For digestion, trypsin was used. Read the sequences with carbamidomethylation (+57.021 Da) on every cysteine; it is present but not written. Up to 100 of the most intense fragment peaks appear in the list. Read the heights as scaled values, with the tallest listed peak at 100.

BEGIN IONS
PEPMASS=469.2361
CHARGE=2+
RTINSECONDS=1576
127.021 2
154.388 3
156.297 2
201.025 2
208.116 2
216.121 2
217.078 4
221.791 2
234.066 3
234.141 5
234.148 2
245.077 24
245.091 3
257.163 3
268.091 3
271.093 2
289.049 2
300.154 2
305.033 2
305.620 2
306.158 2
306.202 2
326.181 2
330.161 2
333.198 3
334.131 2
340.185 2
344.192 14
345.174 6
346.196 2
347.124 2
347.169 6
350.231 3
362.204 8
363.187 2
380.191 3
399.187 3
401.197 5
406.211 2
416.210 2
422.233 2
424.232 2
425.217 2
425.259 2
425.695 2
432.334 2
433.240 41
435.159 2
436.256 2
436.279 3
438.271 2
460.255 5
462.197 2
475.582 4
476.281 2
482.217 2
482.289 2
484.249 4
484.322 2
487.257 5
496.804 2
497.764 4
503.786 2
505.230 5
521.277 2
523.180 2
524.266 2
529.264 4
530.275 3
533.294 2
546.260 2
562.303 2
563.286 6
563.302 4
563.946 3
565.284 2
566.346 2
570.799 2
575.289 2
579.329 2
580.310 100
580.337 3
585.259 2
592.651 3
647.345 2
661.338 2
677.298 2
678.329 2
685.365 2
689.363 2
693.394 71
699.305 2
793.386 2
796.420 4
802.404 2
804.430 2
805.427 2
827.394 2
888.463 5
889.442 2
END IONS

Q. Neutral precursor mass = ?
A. Evaluating 2 × (m/z − 1.00728) gives 936.458 Da.

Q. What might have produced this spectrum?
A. DEIFAQSK (confidence 0.99)

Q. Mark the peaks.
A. {"580.310": "y(5)+", "693.394": "y(6)+", "433.240": "y(4)+", "245.077": "b(2)+", "344.192": "y(3)-H2O+", "362.204": "y(3)+", "345.174": "y(3)-NH3+", "563.286": "y(5)-NH3+", "505.230": "b(4)+", "460.255": "internal IFAQ", "562.303": "y(5)-H2O+", "804.430": "y(7)-H2O+", "234.148": "y(2)+"}